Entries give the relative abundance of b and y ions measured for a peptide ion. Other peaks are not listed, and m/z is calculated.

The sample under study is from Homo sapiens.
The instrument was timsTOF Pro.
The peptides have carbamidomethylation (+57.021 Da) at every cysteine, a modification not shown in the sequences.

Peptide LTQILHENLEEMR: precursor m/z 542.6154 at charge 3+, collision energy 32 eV
BEGIN PEAKS
306.159 Th / 65 "y2"
435.202 Th / 53 "y3"
456.282 Th / 85 "b4"
475.259 Th / 84 "b8^2"
529.240 Th / 100 "y8^2"
564.245 Th / 56 "y4"
585.782 Th / 100 "y9^2"
642.324 Th / 52 "y10^2"
677.329 Th / 43 "y5"
706.354 Th / 60 "y11^2"
756.877 Th / 68 "y12^2"
791.372 Th / 43 "y6"
920.414 Th / 91 "y7"
1057.473 Th / 43 "y8"
1170.557 Th / 28 "y9"
END PEAKS

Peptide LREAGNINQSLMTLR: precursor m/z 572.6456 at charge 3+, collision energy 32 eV
BEGIN PEAKS
288.203 Th / 38 "y2"
470.272 Th / 91 "b4"
520.291 Th / 42 "y4"
527.294 Th / 52 "b5"
633.375 Th / 70 "y5"
641.337 Th / 100 "b6"
720.407 Th / 21 "y6"
754.421 Th / 69 "b7"
848.466 Th / 35 "y7"
868.464 Th / 45 "b8"
962.509 Th / 42 "y8"
END PEAKS

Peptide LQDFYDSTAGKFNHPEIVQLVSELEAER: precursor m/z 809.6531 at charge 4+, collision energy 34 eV
BEGIN PEAKS
357.177 Th / 75 "b3"
375.199 Th / 100 "y3"
504.241 Th / 71 "y4"
504.245 Th / 60 "b4"
617.325 Th / 38 "y5"
746.368 Th / 54 "y6"
782.336 Th / 31 "b6"
833.400 Th / 50 "y7"
932.468 Th / 14 "y8"
982.463 Th / 45 "b17^2"
1031.997 Th / 57 "b18^2"
1045.552 Th / 32 "y9"
1096.026 Th / 65 "b19^2"
1152.568 Th / 73 "b20^2"
1173.611 Th / 27 "y10"
1272.679 Th / 18 "y11"
1310.140 Th / 64 "b23^2"
END PEAKS

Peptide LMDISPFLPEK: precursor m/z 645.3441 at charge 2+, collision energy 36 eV
BEGIN PEAKS
276.155 Th / 33 "y2"
360.159 Th / 45 "b3"
373.208 Th / 100 "y3"
473.243 Th / 29 "b4"
486.292 Th / 30 "y4"
560.275 Th / 10 "b5"
633.361 Th / 39 "y5"
657.328 Th / 32 "b6"
730.413 Th / 25 "y6"
804.396 Th / 20 "b7"
817.445 Th / 28 "y7"
930.529 Th / 14 "y8"
1045.556 Th / 16 "y9"
1176.597 Th / 23 "y10"
END PEAKS